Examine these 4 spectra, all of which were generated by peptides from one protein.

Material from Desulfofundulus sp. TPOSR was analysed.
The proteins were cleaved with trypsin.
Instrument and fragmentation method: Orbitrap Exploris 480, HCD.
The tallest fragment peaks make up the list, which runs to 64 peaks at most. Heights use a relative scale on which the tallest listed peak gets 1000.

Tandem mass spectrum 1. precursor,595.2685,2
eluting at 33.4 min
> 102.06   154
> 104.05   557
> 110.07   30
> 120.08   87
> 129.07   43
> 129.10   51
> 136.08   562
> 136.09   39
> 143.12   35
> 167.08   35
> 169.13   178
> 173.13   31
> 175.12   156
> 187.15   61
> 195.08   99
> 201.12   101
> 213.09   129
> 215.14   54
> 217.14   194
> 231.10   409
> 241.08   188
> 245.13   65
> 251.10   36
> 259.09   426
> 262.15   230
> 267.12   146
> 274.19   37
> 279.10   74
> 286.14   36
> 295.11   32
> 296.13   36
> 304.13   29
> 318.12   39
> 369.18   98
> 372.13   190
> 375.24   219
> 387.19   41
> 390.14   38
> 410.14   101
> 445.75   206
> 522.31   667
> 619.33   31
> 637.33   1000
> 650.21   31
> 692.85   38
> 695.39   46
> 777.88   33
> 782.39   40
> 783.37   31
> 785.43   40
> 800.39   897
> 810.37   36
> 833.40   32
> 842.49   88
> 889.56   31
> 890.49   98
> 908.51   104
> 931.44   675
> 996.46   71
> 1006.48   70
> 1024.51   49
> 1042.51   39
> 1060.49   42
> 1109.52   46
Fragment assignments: y1 (175.12), y2 (262.15), y3 (375.24), y4 (522.31), y5 (637.33), y6 (800.39), y7 (931.44), y8 (1060.49), b2 (259.09), b3 (390.14), y5-H2O (619.33), y6-H2O (782.39), y6-NH3 (783.37), b2-H2O (241.08), b3-H2O (372.13), b5-H2O (650.21), a1 (102.06), a2 (231.10), int LS-CO (173.13), int LS (201.12), int YD-CO (251.10), int MY-CO (267.12), int YD (279.10), int MY (295.11), int MYD (410.14), Imm-M (104.05), Imm-F (120.08), Imm-Y (136.08)
Peptide candidates:
#1 EEMYDFLSR (secure, 99%)

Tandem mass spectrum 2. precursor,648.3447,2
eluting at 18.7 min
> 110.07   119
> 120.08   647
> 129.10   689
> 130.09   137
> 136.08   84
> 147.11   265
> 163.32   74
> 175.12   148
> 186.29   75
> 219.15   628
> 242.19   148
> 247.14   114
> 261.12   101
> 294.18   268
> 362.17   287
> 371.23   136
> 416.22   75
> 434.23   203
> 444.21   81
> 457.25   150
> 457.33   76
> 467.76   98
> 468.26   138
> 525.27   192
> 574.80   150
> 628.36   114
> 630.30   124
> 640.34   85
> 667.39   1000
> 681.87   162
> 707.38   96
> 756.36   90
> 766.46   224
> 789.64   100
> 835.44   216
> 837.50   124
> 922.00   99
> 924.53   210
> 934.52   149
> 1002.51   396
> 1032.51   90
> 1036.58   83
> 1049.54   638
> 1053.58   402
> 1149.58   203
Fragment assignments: y1 (147.11), y2 (294.18), y5 (707.38), y6 (835.44), y7 (934.52), y7(2+) (467.76), y8 (1049.54), y8(2+) (525.27), y9(2+) (574.80), b2 (247.14), b3 (362.17), b8 (1002.51), b9 (1149.58), y1-H2O (129.10), y1-NH3 (130.09), y8-NH3 (1032.51), a2 (219.15), Imm-F (120.08)
Peptide candidates:
#1 FVDVQRQEFK (secure, 99%)

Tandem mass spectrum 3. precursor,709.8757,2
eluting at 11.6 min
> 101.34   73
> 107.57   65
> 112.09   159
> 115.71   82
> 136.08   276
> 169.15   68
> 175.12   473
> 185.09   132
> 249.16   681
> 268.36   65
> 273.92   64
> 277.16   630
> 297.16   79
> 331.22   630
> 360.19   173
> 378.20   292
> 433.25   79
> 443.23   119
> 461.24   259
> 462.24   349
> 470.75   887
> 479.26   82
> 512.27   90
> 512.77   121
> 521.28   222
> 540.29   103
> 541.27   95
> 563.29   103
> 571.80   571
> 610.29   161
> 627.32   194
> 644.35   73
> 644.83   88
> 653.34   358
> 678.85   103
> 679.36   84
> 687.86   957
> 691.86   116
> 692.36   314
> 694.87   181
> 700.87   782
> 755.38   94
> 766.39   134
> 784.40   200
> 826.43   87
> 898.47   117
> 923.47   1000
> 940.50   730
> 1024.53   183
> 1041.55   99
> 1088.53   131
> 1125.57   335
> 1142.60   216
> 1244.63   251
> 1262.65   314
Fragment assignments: y1 (175.12), y2 (331.22), y5 (644.35), y8 (940.50), y8(2+) (470.75), y9 (1041.55), y9(2+) (521.28), y10 (1142.60), y10(2+) (571.80), y11(2+) (653.34), b2 (277.16), b3 (378.20), b4 (479.26), b10 (1088.53), b11 (1244.63), y4-NH3 (540.29), y5-NH3 (627.32), y6-NH3 (755.38), y7-NH3 (826.43), y8-NH3 (923.47), y8-NH3(2+) (462.24), y9-NH3 (1024.53), y9-H2O(2+) (512.27), y9-NH3(2+) (512.77), y10-NH3 (1125.57), y10-NH3(2+) (563.29), y11-NH3(2+) (644.83), b3-H2O (360.19), b4-H2O (461.24), a2 (249.16), prec-H2O(2+) (700.87), int SP (185.09), int PAQ (297.16), int PAQSPE (610.29), Imm-R-NH3 (112.09), Imm-Y (136.08)
Peptide candidates:
#1 LYTTPAQSPERR (secure, 99%)

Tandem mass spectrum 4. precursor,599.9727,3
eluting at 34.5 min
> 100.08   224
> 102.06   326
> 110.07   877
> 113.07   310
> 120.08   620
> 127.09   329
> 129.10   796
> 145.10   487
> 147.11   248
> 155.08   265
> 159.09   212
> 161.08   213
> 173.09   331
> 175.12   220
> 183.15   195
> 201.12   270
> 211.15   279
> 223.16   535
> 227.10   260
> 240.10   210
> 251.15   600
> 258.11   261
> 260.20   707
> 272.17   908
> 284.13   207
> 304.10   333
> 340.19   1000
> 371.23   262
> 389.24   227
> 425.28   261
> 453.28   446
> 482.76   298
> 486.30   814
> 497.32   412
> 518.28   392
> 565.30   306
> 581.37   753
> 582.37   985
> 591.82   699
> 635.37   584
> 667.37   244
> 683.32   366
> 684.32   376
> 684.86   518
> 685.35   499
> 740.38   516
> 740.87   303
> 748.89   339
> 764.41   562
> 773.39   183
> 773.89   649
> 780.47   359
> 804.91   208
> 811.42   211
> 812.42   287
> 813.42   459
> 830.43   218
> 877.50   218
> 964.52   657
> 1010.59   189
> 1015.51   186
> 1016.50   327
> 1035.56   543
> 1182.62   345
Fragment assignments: y1 (147.11), y5 (635.37), y6 (764.41), y7 (877.50), y8 (964.52), y8(2+) (482.76), y9 (1035.56), y9(2+) (518.28), y10 (1182.62), y10(2+) (591.82), y11(2+) (684.86), y12(2+) (748.89), y13(2+) (813.42), b2 (173.09), y1-H2O (129.10), y12-NH3(2+) (740.38), y13-NH3(2+) (804.91), b2-H2O (155.08), b3-H2O (284.13), a2 (145.10), Imm-E (102.06), Imm-F (120.08), Imm-W (159.09)
Peptide candidates:
#1 ATEQWFASIEGFRQK (secure, 99%)

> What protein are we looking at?
Isoleucine--tRNA ligase (ileS, A0A1M6CHS0, Desulfofundulus thermosubterraneus).

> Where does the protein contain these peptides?
FVDVQRQEFK (132-141), ATEQWFASIEGFRQK (407-421), LYTTPAQSPERR (730-741), EEMYDFLSR (841-849).

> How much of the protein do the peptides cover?
In residues: 46 of 931, or 5%.